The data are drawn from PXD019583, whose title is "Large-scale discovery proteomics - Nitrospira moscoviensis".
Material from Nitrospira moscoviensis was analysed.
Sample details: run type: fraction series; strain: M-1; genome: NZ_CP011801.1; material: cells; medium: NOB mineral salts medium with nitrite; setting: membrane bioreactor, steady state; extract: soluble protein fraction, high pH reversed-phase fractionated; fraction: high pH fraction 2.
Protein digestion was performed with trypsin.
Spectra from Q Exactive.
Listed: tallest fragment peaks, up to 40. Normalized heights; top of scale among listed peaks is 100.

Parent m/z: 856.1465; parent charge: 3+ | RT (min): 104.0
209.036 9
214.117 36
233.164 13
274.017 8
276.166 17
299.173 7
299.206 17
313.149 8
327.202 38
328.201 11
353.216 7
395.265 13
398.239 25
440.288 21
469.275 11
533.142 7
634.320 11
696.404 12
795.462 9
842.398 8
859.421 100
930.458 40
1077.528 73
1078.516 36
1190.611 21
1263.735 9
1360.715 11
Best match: AAALIAGGAVIGAGLGLLFAPQTGAETR
Confidence: probable
PTMs: none; Theoretical neutral mass: 2565.4279 Da; Bonds covered: 13 of 27; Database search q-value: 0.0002; Protein: General stress protein (NITMOv2_2260, A0A0K2GCI8); Taxon: Nitrospira moscoviensis; Precursor neutral mass: 2565.418 Da; Stretches of unproven order: A6-A9, I11-L15, P21-Q22, T23-E26, T27-R28
Assignments:
209.036 9 ?
214.117 36 b3
233.164 13 ?
274.017 8 ?
276.166 17 y2
299.173 7 ?
299.206 17 a4
313.149 8 ?
327.202 38 b4
328.201 11 ?
353.216 7 ?
395.265 13 ?
398.239 25 ?
440.288 21 b5
469.275 11 ?
533.142 7 ?
634.320 11 y6
696.404 12 b9
795.462 9 b10
842.398 8 y8-NH3
859.421 100 y8
930.458 40 y9
1077.528 73 y10
1078.516 36 ?
1190.611 21 y11
1263.735 9 b16
1360.715 11 y13